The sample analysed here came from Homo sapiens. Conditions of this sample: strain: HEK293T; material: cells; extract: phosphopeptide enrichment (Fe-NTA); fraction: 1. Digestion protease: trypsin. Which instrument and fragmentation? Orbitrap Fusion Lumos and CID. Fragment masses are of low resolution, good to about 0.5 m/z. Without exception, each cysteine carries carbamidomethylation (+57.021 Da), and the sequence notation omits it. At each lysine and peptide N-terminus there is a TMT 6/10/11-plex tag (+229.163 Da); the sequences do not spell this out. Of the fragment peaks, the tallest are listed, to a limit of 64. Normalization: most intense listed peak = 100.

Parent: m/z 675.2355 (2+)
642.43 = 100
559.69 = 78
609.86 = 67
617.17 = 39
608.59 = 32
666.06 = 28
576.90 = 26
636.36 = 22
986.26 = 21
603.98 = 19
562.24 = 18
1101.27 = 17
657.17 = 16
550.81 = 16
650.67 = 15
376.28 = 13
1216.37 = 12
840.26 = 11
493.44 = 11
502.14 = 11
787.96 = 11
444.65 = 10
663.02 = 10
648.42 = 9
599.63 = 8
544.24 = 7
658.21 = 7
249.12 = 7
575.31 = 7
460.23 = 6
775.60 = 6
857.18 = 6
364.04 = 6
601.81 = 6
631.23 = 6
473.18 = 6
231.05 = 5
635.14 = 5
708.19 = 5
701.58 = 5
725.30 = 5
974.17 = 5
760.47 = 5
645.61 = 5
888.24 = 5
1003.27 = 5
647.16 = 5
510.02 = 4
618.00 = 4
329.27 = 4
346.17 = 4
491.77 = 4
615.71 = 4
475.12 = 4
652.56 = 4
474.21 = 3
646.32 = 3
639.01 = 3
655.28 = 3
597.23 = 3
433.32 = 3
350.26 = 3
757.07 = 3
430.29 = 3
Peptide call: VMDS[Phospho]DEDDD, probability 0.99
Chemical formula: C46[13C]4H78N10[15N]O28PS; Monoisotopic mass: 1348.4581 Da; Error: -1.2 ppm; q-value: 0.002; Protein: Programmed cell death protein 5 (PDCD5, O14737); Protein positions: 116-124; Taxon: Homo sapiens; Neutral mass: 1348.456 Da; Specificity: one end was not made by the enzyme; Stretches of unproven order: S4-D5
Peak annotations:
y2-H2O: 231.05
y2: 249.12
b1: 329.27
y3-H2O: 346.17
y3: 364.04
b2: 460.23
y4-H2O: 475.12
b8-H3PO4²⁺: 559.69
b3: 575.31
precursor-H2O²⁺: 666.06
y6-H2O: 757.07
b5: 857.18
b6-H3PO4: 888.24
b6: 986.26
b7: 1101.27
b8: 1216.37